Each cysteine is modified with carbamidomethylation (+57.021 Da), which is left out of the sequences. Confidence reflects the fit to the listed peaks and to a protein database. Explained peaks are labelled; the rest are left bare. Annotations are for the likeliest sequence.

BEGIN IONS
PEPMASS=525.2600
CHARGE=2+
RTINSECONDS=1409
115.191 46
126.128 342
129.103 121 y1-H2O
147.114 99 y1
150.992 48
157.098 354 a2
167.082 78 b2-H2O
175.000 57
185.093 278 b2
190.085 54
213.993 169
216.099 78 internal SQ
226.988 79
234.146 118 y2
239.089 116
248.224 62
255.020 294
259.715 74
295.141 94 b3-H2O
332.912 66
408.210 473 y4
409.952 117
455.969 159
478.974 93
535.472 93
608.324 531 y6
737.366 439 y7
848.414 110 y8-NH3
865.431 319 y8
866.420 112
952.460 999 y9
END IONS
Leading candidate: PSQESLSSSK, 99%
Mods: none
Molecular formula: C42H72N12O19
Calculated mass: 1048.5037 Da
Mass error: +1.7 ppm
Intensity explained: 67%

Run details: Sampled organism(s): Homo sapiens. Fragmentation was carried out by HCD.